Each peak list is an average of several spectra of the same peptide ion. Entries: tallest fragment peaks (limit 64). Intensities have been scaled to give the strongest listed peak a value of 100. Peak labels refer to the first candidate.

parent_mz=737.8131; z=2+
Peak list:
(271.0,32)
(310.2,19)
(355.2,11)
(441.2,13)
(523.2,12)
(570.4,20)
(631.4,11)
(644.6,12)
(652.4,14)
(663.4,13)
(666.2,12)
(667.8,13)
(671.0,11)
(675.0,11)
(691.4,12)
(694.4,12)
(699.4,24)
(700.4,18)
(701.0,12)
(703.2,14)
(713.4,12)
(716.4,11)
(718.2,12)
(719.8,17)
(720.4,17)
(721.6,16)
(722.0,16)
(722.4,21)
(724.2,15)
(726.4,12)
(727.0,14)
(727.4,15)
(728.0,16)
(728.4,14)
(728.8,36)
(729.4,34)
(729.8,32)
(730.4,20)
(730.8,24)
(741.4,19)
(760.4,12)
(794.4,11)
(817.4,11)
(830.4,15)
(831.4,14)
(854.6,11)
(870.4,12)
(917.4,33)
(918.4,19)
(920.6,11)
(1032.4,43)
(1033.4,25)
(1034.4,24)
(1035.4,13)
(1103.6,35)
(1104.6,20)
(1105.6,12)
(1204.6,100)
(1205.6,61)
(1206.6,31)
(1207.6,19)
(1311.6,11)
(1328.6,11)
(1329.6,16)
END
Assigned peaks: 310.2 y(2); 441.2 y(3); 570.4 y(4); 699.4 y(5); 830.4 y(6); 917.4 y(7); 1032.4 y(8); 1103.6 y(9); 1204.6 y(10); 652.4 y(11)++; 271.0 b(3); 1328.6 b(12); 355.2 b(4)-NH3; 1311.6 b(12)-NH3; 728.8 precursor-H2O++; 918.4 y(7) iso1; 1033.4 y(8) iso1; 1104.6 y(9) iso1; 1205.6 y(10) iso1
Peptide call: NGVTADSMEEMYK
Confidence: 99%
Next best: none
Mods: none | Monoisotopic mass: 1473.6116 Da | Share of listed intensity explained: 44% | Bonds covered: 11 of 12

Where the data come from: Source organism: Danio rerio. Note that fragmentation was by CID. MS2 resolution: low (0.5 m/z tolerance).